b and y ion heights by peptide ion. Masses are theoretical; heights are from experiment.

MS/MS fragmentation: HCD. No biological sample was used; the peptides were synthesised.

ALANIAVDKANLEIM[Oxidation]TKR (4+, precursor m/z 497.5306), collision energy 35
175.119 280 <y1>
185.128 999 <b2>
256.166 90 <b3>
276.152 50 <y4^2+>
303.214 60 <y2>
332.694 140 <y5^2+>
370.208 130 <b4>
397.215 30 <y6^2+>
404.262 140 <y3>
407.232 20 <y10^3+>
445.575 30 <y11^3+>
453.758 30 <y7^2+>
478.598 60 <y12^3+>
483.293 20 <b5>
502.277 100 <y13^3+>
510.779 30 <y8^2+>
539.971 40 <y14^3+>
546.298 60 <y9^2+>
551.297 160 <y4>
601.665 10 <y16^3+>
610.345 160 <y10^2+>
664.381 160 <y5>
667.858 200 <y11^2+>
717.393 190 <y12^2+>
718.909 20 <b14^2+>
752.911 380 <y13^2+>
793.424 120 <y6>
809.453 80 <y14^2+>
866.475 10 <y15^2+>
906.508 50 <y7>
1020.551 100 <y8>
1091.588 100 <y9>
1334.710 20 <y11>

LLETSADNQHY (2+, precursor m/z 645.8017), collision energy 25
227.175 999 <b2>
319.140 120 <y2>
356.218 270 <b3>
417.672 40 <y7^2+>
447.199 40 <y3>
457.266 100 <b4>
468.196 40 <y8^2+>
532.718 110 <y9^2+>
544.298 30 <b5>
555.265 30 <b10^2+>
561.242 120 <y4>
589.260 100 <y10^2+>
615.335 10 <b6>
676.269 220 <y5>
747.306 260 <y6>
834.338 380 <y7>
935.385 519 <y8>
1064.428 699 <y9>
1177.512 70 <y10>

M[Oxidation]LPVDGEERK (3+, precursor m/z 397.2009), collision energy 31
147.113 30 <y1>
152.111 70 <y2^2+>
216.632 30 <y3^2+>
261.127 70 <b2>
281.153 10 <y4^2+>
303.214 90 <y2>
309.664 360 <y5^2+>
358.180 30 <b3>
367.177 110 <y6^2+>
416.712 130 <y7^2+>
432.257 290 <y3>
465.238 779 <y8^2+>
561.299 60 <y4>
618.321 470 <y5>
733.348 999 <y6>
832.416 360 <y7>

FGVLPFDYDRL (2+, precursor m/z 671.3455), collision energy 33
205.097 300 <b2>
288.203 80 <y2>
304.166 639 <b3>
403.230 10 <y3>
417.250 30 <b4>
463.224 270 <y7^2+>
519.766 50 <y8^2+>
566.293 120 <y4>
681.320 80 <y5>
828.389 100 <y6>
925.441 999 <y7>
1038.526 110 <y8>
1194.615 20 <y10>

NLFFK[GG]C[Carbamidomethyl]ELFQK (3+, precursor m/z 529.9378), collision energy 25
147.113 90 <y1>
228.134 190 <b2>
275.171 30 <y2>
375.203 90 <b3>
412.702 30 <y6^2+>
422.240 130 <y3>
533.771 180 <y7^2+>
535.324 100 <y4>
607.305 350 <y8^2+>
664.366 90 <y5>
680.840 999 <y9^2+>
737.382 80 <y10^2+>
824.397 160 <y6>
1066.535 60 <y7>
1213.603 10 <y8>

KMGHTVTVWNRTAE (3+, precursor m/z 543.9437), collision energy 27
148.060 360 <y1>
219.098 60 <y2>
227.615 20 <b4^2+>
278.139 140 <b5^2+>
320.145 10 <y3>
327.673 240 <b6^2+>
378.197 360 <b7^2+>
388.688 230 <y6^2+>
427.731 260 <b8^2+>
438.222 50 <y7^2+>
454.223 110 <b4>
476.246 70 <y4>
488.746 20 <y8^2+>
520.771 70 <b9^2+>
538.280 340 <y9^2+>
555.271 120 <b5>
577.792 10 <b10^2+>
588.804 10 <y10^2+>
590.289 490 <y5>
654.339 250 <b6>
655.843 30 <b11^2+>
657.333 40 <y11^2+>
685.844 30 <y12^2+>
706.367 60 <b12^2+>
741.885 170 <b13^2+>
751.364 100 <y13^2+>
755.387 150 <b7>
776.369 999 <y6>
854.455 140 <b8>
875.437 230 <y7>
976.485 430 <y8>
1075.553 30 <y9>